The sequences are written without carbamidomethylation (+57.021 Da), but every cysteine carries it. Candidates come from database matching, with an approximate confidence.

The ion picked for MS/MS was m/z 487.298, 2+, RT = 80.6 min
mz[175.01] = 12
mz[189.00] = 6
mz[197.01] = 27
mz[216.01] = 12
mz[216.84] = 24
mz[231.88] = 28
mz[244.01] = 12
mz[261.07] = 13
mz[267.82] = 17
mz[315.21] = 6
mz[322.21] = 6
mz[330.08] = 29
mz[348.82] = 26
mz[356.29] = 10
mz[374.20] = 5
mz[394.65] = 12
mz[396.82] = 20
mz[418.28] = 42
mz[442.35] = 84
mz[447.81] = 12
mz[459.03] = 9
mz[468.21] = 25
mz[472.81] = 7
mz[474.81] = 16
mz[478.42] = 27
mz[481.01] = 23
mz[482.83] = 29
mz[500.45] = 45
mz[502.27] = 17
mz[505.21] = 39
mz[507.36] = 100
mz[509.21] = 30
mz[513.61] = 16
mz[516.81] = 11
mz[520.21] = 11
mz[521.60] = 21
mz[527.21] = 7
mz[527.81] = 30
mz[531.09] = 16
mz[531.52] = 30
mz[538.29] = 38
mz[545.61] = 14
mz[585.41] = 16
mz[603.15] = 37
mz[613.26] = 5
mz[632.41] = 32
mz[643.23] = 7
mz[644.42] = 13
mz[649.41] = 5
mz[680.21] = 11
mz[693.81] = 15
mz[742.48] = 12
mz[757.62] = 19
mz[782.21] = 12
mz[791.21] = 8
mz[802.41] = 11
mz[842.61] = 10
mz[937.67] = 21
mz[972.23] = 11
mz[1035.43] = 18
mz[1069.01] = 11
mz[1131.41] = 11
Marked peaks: y1 +R = 175.01; y2 +G = 231.88; y4 +SV = 418.28; y5 +I = 531.52; y6 +L = 644.42; y7 +I = 757.62; b2 +SE = 216.84; b3 +I = 330.08; b6 +LIS = 643.23; b7 +V = 742.48; b5-H2O = 538.29; a2 = 189.00; p-H2O^2 = 478.42
Sequence: SEILISVGR
Probability correct: 99%
Modifications: none | Explained intensity: 23% | Protein match: Electron transfer flavoprotein (dnm_006980, A0A975BGC6) | Observed mass: 972.581 Da | Stretches of unproven order: S1-E2

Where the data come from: Taxonomy: Desulfonema magnum str. Montpellier. The sample: material: cells; medium: 4-hydroxybenzoate; extract: whole-cell lysate, in-solution tryptic digest (shotgun). Digestion protease: trypsin. MS used: Bruker Daltonics amaZon series. Fragment tolerance: 0.5 m/z.